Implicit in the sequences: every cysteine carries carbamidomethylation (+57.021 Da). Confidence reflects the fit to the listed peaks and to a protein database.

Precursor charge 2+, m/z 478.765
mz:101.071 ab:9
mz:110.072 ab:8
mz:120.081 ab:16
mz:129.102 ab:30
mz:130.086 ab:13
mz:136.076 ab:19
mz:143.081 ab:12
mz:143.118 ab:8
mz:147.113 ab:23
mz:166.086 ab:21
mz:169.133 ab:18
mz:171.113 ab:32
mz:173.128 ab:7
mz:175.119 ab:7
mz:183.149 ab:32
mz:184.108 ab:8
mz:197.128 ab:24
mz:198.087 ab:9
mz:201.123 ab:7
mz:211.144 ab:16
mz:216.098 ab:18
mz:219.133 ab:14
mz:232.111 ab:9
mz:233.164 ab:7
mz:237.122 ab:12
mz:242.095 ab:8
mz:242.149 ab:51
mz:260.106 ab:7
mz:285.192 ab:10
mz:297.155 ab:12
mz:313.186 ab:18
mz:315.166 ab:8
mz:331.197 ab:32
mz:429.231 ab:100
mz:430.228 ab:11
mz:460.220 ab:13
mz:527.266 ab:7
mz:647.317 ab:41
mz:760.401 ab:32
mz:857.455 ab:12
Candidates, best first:
  VPLGCVPSK, probability 0.99
Modifications: only the fixed ones
Molecular formula: C42H73N11O12S
Monoisotopic mass: 955.5161 Da
Residues whose order the peaks leave open: G4-C5, P7-S8
Matched peaks: y1 (147.113), y3 (331.197), y6 (647.317), y7 (760.401), y8 (857.455), y8^2+ (429.231), b2 (197.128), b5 (527.266), y1-H2O (129.102), y1-NH3 (130.086), y3-H2O (313.186), a2 (169.133), LG-CO internal (143.118), LG internal (171.113), PL-CO internal (183.149), PL internal (211.144), CV-CO internal (232.111), CV internal (260.106)

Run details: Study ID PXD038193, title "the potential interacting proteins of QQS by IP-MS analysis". Sampled organism(s): Arabidopsis thaliana. Sample conditions: material: anthers; time: flower stage 12-15; genotype: QQS overexpression (35S:QQS-GFP); extract: anti-GFP immunoprecipitation. Protease used: trypsin. Instrument = LTQ; fragmentation = HCD.